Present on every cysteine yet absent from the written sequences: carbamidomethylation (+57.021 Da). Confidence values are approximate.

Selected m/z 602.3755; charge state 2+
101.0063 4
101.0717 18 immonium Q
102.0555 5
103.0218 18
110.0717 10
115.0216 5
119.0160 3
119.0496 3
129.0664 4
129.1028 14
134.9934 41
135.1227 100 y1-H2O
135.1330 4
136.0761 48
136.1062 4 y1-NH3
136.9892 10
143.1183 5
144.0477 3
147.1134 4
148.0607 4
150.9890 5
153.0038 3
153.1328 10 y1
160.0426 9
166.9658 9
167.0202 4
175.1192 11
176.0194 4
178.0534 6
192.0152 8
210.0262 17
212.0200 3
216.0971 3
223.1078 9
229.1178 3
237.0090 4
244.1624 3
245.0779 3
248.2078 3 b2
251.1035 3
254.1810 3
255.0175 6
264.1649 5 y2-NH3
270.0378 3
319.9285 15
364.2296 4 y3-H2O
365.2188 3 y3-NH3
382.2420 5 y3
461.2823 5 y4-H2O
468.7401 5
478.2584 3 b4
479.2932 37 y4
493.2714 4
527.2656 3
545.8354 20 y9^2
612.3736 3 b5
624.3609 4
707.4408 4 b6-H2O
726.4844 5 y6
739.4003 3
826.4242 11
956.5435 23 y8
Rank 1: IK[Label:13C(6)]DDK[Label:13C(6)]LPTQK[Label:13C(6)]
Est. probability: 0.99
Modified residues: a heavy SILAC label on K2, a heavy SILAC label on K5 and a heavy SILAC label on K10; Molecular formula: C34[13C]18H92N14O17; Error: -0.4 ppm; Intensity explained: 42%; Backbone bonds with an ion: 7 of 9; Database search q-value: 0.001; Protein match: Telomere-associated protein RIF1 (Rif1, Q6PR54); Protein positions: 1443-1452; Taxon: Mus musculus; Order not fixed by the main ion series: T8-Q9

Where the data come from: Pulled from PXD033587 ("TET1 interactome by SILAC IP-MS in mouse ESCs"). The sample analysed here came from Mus musculus. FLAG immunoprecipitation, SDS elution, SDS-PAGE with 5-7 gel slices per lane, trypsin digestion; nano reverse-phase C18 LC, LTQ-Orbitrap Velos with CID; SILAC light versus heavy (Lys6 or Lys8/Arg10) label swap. Recorded for this sample: material: embryonic stem cells; silac mix: Tet1 FLAG IP (light) vs empty vector IP (heavy). Proteolytic enzyme: trypsin. The instrument in this experiment was LTQ Orbitrap Velos; ions were fragmented by HCD.